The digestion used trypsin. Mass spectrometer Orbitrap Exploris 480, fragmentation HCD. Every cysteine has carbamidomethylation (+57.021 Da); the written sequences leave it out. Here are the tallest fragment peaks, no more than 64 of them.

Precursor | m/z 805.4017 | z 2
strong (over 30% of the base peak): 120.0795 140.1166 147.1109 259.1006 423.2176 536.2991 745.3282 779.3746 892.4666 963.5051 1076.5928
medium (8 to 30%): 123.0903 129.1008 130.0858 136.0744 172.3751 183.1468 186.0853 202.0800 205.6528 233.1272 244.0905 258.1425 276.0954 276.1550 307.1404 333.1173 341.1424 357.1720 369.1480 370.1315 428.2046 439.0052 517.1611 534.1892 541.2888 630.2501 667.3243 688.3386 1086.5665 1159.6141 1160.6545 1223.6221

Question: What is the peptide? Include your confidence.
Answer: SNGQM(+15.99)LAINEIFEK
Reliability: confident

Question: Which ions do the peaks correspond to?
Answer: 147.1109 = y1+ | 276.1550 = y2+ | 423.2176 = y3+ | 536.2991 = y4+ | 779.3746 = y6+ | 892.4666 = y7+ | 963.5051 = y8+ | 1076.5928 = y9+ | 1223.6221 = y10+ | 202.0800 = b2+ | 259.1006 = b3+ | 534.1892 = b5+ | 129.1008 = y1-H2O+ | 130.0858 = y1-NH3+ | 258.1425 = y2-H2O+ | 1159.6141 = y10-CH4SO+ | 369.1480 = b4-H2O+ | 370.1315 = b4-NH3+ | 517.1611 = b5-NH3+ | 630.2501 = b6-NH3+ | 186.0853 = int(GQ) | 244.0905 = int(NE) | 276.0954 = int(QM(+15.99)) | 333.1173 = int(GQM(+15.99)) | 357.1720 = int(INE) | 120.0795 = imm(F)

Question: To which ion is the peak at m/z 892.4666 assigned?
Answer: The annotation at m/z 892.4666 is y7+, which stands for the last 7 residues (INEIFEK), charge 1+.

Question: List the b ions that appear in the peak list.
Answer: b2, b3 and b5.

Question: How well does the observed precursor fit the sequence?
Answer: That is an error of +4.4 ppm, since the calculated m/z is 805.3982.